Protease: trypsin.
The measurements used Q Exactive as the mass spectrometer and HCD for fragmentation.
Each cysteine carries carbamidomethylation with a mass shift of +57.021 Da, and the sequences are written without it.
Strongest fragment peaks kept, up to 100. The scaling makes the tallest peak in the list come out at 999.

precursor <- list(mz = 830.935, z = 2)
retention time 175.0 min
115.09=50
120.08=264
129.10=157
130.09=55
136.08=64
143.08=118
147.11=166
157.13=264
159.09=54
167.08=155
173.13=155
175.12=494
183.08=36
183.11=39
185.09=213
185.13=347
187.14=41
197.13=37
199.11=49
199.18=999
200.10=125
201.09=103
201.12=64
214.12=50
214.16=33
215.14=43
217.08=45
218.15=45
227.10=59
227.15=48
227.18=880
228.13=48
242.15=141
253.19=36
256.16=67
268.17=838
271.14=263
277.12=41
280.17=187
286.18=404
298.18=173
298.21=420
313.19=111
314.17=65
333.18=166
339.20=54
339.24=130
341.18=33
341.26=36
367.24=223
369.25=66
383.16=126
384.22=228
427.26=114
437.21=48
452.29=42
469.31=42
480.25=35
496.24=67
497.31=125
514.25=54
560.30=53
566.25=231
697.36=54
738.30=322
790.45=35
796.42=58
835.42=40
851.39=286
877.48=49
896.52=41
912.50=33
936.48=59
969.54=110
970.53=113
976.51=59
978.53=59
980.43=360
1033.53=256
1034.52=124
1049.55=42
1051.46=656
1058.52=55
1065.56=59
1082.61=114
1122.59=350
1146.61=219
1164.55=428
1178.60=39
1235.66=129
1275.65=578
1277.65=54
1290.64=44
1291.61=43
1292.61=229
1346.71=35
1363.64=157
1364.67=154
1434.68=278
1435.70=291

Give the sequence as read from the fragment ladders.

With m/z 830.935 and charge 2+, the precursor has a neutral mass of 1659.855 Da.

y ions: C-terminus first, starting mass water plus a proton (19.018):
y1 175.12: +156.10 = R
y3 437.21: +262.09 = maybe D + F, or M + M; order not shown
y4 566.25: +129.04 = a gap consistent with E
y6 738.30: +172.05 = maybe D + G; order not shown
y7 851.39: +113.09 = L/I
y8 980.43: +129.04 = E
y9 1051.46: +71.03 = A
y10 1164.55: +113.09 = L/I
y11 1292.61: +128.06 = Q
y12 1363.64: +71.03 = A
y13 1434.68: +71.04 = A
The gap from the last y ion to the whole peptide (MH+) is 226.18, which corresponds to a gap consistent with L/I + L/I

Start at 1.007 (a proton) and follow the b series from the N-terminus:
b2 227.18: +226.17 = a gap consistent with L/I + L/I
b3 298.21: +71.03 = A
b4 369.25: +71.04 = A
b5 497.31: +128.06 = Q

These steps get as far as <gap 226.17>AAQLAEL<gap 172.05><gap 129.04><gap 262.09>R, leaving the gaps open. I and L are not distinguished.

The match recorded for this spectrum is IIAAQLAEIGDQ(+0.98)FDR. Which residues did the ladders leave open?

The gap of 226.17 is II, calculated 226.168.
The gap of 172.05 is GD, calculated 172.048.
The gap of 129.04 is Q(+0.98), calculated 129.043.
The gap of 262.09 is FD, calculated 262.095.
Whole peptide: calculated 1659.847 Da, measured 1659.855.

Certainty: 99%
Peaks accounted for:
ion	m/z
immonium F	120.08
y1	175.12
a2	199.18
b2	227.18
internal IAA	256.16
internal AAQ	271.14
b3	298.21
internal AQL	313.19
internal LAE	314.17
a4	341.26
b4	369.25
internal IAAQ	384.22
internal LAEI	427.26
y3	437.21
a5	469.31
b5	497.31
y4	566.25
y6	738.30
y7	851.39
y8	980.43
y9	1051.46
y10	1164.55
y11	1292.61
y12	1363.64
y13	1434.68